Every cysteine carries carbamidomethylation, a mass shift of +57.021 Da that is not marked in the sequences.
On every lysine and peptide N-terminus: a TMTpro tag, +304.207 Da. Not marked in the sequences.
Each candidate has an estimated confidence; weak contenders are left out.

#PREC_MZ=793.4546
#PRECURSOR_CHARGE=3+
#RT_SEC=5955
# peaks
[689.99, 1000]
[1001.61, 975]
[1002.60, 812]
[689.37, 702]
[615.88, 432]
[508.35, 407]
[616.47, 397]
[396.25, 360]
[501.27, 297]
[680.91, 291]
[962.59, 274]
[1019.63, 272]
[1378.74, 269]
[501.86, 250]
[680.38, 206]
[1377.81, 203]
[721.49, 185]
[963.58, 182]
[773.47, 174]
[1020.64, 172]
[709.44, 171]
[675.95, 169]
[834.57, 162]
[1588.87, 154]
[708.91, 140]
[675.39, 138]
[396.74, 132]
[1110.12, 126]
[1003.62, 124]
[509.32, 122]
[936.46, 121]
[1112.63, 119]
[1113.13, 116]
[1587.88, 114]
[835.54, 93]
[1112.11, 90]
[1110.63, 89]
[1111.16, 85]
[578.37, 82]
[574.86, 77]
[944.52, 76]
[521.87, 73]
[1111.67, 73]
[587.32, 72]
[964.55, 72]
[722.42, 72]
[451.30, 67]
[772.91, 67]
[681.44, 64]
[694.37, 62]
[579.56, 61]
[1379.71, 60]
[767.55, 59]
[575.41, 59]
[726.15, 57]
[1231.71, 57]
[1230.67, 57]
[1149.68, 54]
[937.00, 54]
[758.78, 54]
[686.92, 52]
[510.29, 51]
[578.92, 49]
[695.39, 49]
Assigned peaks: 451.30 -> y1; 508.35 -> y2; 694.37 -> y3; 396.25 -> y4^2; 1001.61 -> y6; 574.86 -> y7^2; 708.91 -> y11^2; 772.91 -> y13^2; 721.49 -> b4; 834.57 -> b5; 962.59 -> b7; 1019.63 -> b8; 587.32 -> b10^2; 1230.67 -> b11; 615.88 -> b11^2; 1377.81 -> b12; 689.37 -> b12^2; 1587.88 -> b14; 936.46 -> b16^2; 944.52 -> b7-18; 578.37 -> b10-18^2; 680.38 -> y10^2 or b12-18^2; 509.32 -> y2 13C; 722.42 -> b4 13C; 835.54 -> b5 13C; 963.58 -> b7 13C; 1020.64 -> b8 13C
Sequence: YGPVLGAGPGGFPLPWGK, 99%
Mods: only the fixed ones | Chemical formula: C103[13C]14H174N22[15N]4O26 | Theoretical neutral mass: 2377.3444 Da | Mass error: -1.0 ppm | Intensity explained: 49% | Bond coverage: 11 of 17 | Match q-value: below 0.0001 | Organism: Streptomyces formicae | Neutral mass: 2377.342 Da | Order not fixed by the main ion series: Y1-V4, G6-A7, P9-G10, P13-L14

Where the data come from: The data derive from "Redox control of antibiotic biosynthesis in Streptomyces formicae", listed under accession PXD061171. The origin of the sample is Streptomyces formicae. Sample details: material: whole-cell biomass; medium: SFM agar; time: 5 days growth. Proteins were digested with trypsin. Peptides were fragmented with CID and the spectra were recorded on Orbitrap Eclipse. The fragment scans are low resolution (about ±0.5 m/z).